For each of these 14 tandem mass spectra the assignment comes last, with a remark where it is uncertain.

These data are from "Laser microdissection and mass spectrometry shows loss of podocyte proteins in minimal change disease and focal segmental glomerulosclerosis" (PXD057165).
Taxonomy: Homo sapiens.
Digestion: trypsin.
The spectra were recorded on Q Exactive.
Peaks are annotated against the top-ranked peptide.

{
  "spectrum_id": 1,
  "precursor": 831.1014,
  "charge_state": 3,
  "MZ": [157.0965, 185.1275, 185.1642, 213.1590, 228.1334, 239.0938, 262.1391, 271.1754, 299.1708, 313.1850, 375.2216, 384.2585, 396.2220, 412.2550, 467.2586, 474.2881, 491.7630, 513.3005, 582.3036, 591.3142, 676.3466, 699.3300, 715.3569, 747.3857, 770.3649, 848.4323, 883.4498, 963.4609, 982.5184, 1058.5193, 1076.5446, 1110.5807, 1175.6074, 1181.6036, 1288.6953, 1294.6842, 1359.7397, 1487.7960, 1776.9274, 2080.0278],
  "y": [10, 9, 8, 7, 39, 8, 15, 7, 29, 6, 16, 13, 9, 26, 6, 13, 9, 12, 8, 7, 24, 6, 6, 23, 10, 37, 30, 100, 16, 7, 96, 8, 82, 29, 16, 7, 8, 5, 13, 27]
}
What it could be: unassigned

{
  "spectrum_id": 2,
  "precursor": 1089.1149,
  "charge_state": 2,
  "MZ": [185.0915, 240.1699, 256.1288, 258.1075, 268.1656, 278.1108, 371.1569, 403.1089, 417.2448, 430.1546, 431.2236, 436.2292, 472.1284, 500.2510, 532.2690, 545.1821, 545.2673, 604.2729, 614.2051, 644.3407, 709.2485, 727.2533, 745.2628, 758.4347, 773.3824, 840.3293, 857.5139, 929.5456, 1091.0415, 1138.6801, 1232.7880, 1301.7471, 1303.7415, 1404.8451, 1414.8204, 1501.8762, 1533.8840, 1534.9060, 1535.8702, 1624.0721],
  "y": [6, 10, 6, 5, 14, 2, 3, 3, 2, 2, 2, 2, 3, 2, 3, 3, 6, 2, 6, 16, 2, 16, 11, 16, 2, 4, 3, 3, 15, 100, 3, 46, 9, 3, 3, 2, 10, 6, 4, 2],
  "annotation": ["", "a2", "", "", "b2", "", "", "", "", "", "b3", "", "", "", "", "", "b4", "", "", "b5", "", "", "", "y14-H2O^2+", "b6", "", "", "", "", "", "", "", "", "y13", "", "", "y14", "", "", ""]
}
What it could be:
* (+26.02)-QLYNVEATSYALLALLQLK, 40%

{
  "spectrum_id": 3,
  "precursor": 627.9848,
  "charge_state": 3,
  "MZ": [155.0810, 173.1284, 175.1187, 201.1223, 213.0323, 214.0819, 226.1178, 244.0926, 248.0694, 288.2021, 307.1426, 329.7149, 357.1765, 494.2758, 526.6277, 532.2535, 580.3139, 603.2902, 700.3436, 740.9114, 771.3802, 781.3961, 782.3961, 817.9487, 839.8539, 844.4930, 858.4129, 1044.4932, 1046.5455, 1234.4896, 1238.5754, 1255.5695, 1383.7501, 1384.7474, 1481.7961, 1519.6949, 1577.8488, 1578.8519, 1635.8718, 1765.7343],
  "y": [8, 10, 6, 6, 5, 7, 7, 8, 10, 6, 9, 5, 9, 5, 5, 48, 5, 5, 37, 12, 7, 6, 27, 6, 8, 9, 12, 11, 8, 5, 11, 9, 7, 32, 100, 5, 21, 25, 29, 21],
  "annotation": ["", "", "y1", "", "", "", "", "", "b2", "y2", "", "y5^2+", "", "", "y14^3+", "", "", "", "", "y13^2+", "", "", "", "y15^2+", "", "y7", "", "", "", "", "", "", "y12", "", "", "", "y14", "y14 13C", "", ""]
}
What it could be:
* SC(+57.02)GPPPQLSNGEVK(+14.02)EIR, 30%
* SC(+57.02)GPPPQLSNGEVKE(+14.02)IR, 5%

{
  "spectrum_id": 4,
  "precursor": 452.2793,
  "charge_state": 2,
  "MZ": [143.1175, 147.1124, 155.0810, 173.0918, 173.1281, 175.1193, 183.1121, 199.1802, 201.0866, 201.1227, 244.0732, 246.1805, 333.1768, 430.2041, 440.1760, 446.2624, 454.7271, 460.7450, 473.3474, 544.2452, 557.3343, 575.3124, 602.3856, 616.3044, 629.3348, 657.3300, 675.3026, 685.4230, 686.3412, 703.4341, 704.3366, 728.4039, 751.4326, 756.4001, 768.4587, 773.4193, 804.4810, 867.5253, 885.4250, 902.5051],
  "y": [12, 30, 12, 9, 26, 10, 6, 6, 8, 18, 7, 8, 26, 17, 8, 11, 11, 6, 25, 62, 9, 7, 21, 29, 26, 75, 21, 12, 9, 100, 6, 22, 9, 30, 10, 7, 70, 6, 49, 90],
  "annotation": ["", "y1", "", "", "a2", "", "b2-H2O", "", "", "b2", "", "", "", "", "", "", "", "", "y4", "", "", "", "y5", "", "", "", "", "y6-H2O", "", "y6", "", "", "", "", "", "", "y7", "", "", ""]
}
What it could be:
* VTTEAK(+14.02)LK, 80%

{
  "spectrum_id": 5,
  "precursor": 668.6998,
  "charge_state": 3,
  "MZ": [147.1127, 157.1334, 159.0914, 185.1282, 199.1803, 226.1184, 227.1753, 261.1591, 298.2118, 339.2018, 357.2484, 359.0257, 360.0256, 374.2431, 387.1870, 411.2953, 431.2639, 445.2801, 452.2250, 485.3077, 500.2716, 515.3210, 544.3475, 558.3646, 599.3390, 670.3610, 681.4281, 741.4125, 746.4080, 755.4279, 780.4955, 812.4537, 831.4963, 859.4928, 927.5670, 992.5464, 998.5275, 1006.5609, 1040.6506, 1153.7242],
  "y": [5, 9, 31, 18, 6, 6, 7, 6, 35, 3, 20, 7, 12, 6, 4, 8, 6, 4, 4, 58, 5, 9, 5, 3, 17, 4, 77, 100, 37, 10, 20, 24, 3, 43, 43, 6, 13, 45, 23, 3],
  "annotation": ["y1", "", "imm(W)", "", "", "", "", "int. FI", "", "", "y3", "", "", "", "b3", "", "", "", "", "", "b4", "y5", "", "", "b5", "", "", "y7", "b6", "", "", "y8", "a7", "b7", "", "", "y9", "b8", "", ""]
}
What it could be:
* K(+14.02)EDLVFIFWAPESAPLK, 60%
* KE(+14.02)DLVFIFWAPESAPLK, 15%
* KED(+14.02)LVFIFWAPESAPLK, 10%

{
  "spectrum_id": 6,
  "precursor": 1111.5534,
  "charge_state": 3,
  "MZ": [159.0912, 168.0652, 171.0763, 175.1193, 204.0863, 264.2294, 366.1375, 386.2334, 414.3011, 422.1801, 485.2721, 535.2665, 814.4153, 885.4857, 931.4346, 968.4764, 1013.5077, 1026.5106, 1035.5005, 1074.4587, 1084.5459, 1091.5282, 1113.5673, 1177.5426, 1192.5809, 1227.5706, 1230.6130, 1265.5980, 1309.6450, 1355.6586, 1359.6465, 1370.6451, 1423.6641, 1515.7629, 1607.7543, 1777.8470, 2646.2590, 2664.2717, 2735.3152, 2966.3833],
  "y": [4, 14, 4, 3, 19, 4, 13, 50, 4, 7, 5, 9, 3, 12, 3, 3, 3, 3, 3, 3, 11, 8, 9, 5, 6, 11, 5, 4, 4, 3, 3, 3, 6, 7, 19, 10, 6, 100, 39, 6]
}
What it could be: no confident match

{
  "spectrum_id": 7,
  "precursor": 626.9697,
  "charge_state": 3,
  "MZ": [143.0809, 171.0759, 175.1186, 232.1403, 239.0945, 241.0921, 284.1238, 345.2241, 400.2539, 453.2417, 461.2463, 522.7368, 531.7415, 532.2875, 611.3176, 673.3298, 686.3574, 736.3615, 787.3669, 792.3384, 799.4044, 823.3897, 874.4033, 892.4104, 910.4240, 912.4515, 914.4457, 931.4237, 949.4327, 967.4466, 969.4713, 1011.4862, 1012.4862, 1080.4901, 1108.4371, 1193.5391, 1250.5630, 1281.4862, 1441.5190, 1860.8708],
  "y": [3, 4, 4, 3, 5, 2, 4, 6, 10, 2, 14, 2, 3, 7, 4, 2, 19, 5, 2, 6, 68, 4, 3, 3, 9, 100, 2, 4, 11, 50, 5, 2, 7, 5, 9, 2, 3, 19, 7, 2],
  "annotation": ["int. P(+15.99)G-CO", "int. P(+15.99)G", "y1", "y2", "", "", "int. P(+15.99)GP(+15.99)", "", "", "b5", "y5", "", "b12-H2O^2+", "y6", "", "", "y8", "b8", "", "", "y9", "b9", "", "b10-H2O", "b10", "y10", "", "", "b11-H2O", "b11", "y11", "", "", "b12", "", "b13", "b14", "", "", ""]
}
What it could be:
* KGPP(+15.99)GP(+15.99)P(+15.99)GSSGP(+15.99)P(+15.99)GPAGATGR, 65%
* KGP(+15.99)P(+15.99)GPP(+15.99)GSSGP(+15.99)P(+15.99)GPAGATGR, 5%

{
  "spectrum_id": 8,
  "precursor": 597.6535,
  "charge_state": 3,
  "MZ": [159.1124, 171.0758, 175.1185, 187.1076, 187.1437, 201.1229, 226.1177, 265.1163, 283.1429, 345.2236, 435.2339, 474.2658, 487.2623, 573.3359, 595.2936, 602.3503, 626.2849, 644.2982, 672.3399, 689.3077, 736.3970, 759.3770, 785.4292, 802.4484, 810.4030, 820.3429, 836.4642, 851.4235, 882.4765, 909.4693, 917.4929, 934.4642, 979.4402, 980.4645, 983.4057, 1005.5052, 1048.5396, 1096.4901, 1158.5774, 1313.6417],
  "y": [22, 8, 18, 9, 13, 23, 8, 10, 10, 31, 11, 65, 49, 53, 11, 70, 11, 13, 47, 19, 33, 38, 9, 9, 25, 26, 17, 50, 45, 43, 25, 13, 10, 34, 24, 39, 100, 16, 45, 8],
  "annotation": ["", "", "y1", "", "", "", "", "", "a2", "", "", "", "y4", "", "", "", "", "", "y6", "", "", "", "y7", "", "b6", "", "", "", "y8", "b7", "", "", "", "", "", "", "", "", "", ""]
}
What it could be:
* FYEDK(+14.02)IVPIGQPSQR, 25%
* FYE(+14.02)DKIVPIGQPSQR, 5%
* FYED(+14.02)KIVPIGQPSQR, 5%

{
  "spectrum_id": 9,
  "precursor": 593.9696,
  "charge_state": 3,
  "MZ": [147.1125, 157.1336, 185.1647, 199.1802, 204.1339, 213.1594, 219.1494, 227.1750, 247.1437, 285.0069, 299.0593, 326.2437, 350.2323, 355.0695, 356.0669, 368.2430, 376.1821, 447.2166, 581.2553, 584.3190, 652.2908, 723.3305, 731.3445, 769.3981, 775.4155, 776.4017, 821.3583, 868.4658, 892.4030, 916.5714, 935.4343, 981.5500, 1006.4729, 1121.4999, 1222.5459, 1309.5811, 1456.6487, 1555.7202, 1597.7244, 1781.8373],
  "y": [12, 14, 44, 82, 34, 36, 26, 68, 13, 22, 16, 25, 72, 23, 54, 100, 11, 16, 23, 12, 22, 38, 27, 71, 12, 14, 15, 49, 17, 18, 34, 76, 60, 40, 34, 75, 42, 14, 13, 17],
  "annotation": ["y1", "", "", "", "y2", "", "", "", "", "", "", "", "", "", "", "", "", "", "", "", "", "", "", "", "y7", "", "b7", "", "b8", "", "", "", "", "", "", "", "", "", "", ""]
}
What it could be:
* SK(+14.02)EEAFDAIC(+57.02)QLVAGK, 25%
* SKEE(+14.02)AFDAIC(+57.02)QLVAGK, 5%
* SKE(+14.02)EAFDAIC(+57.02)QLVAGK, 5%

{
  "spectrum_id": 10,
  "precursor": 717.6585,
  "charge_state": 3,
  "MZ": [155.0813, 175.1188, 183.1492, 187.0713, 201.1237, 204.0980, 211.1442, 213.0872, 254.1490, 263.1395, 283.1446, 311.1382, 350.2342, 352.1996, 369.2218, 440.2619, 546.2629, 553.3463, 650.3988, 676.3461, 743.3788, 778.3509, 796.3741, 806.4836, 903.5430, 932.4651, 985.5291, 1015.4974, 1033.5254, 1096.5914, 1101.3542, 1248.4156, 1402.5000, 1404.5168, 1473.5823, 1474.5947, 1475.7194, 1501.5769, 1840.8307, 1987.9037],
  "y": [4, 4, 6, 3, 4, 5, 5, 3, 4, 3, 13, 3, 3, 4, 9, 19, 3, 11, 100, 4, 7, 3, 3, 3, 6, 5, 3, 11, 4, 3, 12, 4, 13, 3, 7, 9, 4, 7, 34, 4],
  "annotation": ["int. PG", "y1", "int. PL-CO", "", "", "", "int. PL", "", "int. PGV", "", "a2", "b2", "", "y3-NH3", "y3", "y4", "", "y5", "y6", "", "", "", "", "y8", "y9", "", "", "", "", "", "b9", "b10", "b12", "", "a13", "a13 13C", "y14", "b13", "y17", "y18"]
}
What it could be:
* YFSYDC(+57.02)GADFPGVPLAPPR with a sodium ion in place of a proton (+21.982 Da) (unlocalised), 90%

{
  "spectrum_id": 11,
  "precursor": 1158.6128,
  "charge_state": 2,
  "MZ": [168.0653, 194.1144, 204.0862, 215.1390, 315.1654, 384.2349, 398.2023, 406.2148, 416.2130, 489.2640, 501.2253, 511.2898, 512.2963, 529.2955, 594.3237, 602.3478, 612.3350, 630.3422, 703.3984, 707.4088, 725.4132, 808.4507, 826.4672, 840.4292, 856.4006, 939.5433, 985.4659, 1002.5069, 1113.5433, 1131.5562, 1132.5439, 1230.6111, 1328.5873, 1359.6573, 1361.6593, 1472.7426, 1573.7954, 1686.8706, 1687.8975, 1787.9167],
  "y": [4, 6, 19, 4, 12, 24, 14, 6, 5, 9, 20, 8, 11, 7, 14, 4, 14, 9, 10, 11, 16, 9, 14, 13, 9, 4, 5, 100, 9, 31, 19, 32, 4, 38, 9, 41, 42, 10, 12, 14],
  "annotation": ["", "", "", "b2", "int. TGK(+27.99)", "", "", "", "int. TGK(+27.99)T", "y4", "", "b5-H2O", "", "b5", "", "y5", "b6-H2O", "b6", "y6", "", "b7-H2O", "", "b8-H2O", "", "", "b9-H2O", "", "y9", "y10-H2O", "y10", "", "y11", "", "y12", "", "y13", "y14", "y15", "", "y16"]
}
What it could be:
* TLTGK(+27.99)TITLEVEPSDTIENVK, 90%
Modified residues: formylation on K5
Chemical formula: C100H170N24O38
Precursor error: +0.1 ppm

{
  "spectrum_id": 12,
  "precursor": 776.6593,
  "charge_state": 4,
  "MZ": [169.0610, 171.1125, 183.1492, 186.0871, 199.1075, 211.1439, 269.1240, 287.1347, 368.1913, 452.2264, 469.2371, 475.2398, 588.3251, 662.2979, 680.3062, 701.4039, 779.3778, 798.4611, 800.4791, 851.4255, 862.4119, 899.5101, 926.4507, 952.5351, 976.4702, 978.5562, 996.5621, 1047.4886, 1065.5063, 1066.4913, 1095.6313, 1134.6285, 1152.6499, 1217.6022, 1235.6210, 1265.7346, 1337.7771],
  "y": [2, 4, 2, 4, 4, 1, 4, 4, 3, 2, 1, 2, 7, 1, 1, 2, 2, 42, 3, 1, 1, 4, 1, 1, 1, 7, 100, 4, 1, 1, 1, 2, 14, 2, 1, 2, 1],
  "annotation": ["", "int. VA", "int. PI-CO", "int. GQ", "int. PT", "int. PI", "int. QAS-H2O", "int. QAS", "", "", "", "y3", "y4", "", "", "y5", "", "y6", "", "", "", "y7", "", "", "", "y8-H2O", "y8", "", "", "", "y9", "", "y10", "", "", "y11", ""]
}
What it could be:
* ESIQASRGQTVTFTC(+57.02)VAIGVPTPIINWR via the M+2 peak, 60%
* ESIQ(+0.98)ASRGQTVTFTC(+57.02)VAIGVPTPIINWR via the M+1 peak, 15%
* ESIQASRGQ(+0.98)TVTFTC(+57.02)VAIGVPTPIINWR via the M+1 peak, 15%

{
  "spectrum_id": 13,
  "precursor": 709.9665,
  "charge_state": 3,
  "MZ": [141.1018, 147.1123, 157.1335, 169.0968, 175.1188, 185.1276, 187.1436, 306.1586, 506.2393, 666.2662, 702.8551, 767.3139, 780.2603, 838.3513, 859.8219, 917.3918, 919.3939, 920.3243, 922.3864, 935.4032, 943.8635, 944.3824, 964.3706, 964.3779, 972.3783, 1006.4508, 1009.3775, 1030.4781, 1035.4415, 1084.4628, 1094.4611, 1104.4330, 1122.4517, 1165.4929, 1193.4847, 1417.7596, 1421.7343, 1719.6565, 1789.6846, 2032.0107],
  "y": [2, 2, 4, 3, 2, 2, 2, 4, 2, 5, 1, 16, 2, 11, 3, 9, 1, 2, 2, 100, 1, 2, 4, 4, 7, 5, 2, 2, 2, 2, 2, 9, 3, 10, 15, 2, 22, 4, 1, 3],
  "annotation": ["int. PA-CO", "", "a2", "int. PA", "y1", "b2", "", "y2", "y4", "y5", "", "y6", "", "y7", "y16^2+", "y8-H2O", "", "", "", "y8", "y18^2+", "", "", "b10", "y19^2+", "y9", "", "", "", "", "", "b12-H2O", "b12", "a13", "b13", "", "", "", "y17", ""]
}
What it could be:
* ALGPAGC(+57.02)EADASAPATC(+57.02)AEMR plus a sodium ion in place of a proton (+21.982 Da), site not determined, 90%

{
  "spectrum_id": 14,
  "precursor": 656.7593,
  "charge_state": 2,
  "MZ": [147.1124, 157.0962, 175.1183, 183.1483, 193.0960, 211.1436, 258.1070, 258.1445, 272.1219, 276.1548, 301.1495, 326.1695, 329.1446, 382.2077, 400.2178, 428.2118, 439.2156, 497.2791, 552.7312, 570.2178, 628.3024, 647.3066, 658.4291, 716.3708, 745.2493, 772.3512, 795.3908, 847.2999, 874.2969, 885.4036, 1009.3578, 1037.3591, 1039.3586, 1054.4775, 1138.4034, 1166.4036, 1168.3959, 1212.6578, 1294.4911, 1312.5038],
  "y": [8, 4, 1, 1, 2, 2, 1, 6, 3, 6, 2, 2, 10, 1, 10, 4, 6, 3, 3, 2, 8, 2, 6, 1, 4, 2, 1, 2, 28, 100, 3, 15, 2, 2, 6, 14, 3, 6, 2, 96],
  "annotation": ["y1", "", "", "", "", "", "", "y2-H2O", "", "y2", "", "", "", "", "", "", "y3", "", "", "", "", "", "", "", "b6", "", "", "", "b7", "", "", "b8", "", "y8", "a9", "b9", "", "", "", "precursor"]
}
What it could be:
* C(+39.99)DRDNTEYEK, 70%